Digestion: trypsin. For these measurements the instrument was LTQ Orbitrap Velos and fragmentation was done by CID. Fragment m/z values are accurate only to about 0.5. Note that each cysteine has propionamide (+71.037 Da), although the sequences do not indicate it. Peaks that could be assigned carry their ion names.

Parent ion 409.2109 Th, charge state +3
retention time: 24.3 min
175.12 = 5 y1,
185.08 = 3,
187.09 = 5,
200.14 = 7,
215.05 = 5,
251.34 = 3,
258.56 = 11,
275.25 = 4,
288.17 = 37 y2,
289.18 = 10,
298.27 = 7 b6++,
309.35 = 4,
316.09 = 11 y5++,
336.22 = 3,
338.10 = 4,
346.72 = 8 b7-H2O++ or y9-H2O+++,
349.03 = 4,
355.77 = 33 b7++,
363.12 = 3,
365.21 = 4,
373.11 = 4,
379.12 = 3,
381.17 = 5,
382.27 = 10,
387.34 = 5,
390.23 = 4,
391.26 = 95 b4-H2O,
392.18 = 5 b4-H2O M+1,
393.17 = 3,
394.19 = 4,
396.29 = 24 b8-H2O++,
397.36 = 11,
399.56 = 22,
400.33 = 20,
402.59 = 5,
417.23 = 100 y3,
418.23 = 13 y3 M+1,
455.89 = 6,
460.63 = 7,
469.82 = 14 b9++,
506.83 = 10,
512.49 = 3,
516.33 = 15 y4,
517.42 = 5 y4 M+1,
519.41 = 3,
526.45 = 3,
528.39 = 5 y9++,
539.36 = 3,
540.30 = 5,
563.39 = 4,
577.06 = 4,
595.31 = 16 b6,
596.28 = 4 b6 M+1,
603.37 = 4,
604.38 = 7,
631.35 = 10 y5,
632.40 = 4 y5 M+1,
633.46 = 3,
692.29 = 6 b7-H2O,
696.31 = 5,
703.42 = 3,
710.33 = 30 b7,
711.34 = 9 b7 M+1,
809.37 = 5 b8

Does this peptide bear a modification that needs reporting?
No modifications to list.

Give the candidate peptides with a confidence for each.
GIHTGEDVELR (confidence 99%)